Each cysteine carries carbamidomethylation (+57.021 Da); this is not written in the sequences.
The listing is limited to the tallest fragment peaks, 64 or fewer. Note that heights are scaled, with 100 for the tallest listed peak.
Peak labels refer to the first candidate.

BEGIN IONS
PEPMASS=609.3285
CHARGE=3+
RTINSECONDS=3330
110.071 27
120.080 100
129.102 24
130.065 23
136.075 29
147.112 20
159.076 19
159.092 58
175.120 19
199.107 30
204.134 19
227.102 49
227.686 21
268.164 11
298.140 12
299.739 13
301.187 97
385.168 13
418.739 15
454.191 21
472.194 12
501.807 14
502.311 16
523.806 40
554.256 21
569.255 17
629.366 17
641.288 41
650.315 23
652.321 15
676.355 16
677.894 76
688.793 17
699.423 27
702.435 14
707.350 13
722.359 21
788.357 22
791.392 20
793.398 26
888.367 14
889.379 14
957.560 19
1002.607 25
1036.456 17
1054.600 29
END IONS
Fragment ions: y1+ +K 147.112, y2+ +G 204.134, y3+ +P 301.187, y9+ 1002.607, y9++ 501.807, y12++ +PAS 629.366, y13++ +P 677.894, b2+ +PE 227.102, b3+ +A 298.140, b4+ +S 385.168, b6+ +SP 569.255, b13++ 650.315, y1-H2O+ 129.102, b5-H2O+ 454.191, a2+ 199.107, int(LPG) 268.164, imm H 110.071, y9++ iso1 502.311
Top candidate: PEASSPPASPLQHLLPGK
Confidence: very high, 99%
Other possibilities: none in contention
Chemical formula: C82H132N22O25; Mass error: -5.3 ppm; From protein: Protein Niban 2 (NIBAN2, Q96TA1); Taxon: Homo sapiens; Neutral mass: 1824.964 Da; Peptide ends: one end was not made by the enzyme; Order taken from the database: P1-E2, P7-S9, P10-H13

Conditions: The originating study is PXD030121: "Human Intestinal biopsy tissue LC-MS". The analysed material came from Homo sapiens. Recorded for this sample: material: colon biopsy tissue; clinical group: severe ulcerative colitis; treatment: none (no infliximab history). Protease: trypsin. The fragmentation method was HCD, and the measurements were made on Orbitrap Exploris 480.